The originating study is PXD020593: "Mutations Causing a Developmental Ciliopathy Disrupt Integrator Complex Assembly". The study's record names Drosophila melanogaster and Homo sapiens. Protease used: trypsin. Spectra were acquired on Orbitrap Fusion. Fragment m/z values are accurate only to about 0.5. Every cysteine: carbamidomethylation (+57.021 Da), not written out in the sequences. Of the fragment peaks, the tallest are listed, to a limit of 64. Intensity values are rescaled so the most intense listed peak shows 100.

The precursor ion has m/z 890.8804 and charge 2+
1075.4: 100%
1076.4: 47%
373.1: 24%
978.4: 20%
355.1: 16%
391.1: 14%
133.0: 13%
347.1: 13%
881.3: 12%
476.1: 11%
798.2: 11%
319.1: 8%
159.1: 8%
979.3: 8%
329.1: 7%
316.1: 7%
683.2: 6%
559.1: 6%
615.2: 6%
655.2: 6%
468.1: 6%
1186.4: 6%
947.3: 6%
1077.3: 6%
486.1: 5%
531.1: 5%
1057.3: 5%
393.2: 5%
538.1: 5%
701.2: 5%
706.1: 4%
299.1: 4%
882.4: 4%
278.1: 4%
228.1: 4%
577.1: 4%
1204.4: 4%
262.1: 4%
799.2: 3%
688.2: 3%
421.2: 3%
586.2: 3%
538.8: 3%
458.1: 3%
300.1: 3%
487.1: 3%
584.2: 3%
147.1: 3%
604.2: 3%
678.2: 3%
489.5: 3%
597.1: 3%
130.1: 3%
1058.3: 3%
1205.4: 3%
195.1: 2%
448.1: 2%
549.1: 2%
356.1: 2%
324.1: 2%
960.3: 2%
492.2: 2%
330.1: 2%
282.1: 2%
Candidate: ETCWEPPPEYVDMK
Confidence: 0.99
Molecular formula: C79H113N17O26S2; Matched intensity: 58%; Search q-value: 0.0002; Source protein: LD24714p (Prp40, Q9VQK5); Residues: 116-129; Organism: Drosophila melanogaster; Order taken from the database: E1-C3, P8-E9
Interpreted peaks: y9 (1075.4), y9 M+1 (1076.4), b3-H2O (373.1), y8 (978.4), b3 (391.1), y7 (881.3), immonium W (159.1), b4-H2O (559.1), y5 (655.2), y10-H2O (1186.4), y9-H2O (1057.3), y3 (393.2), b5 (706.1), y2 (278.1), b4 (577.1), y10 (1204.4), b5-H2O (688.2), y1 (147.1), a5 (678.2), y1-NH3 (130.1), y10 M+1 (1205.4), a4 (549.1), y8-H2O (960.3), y4 (492.2)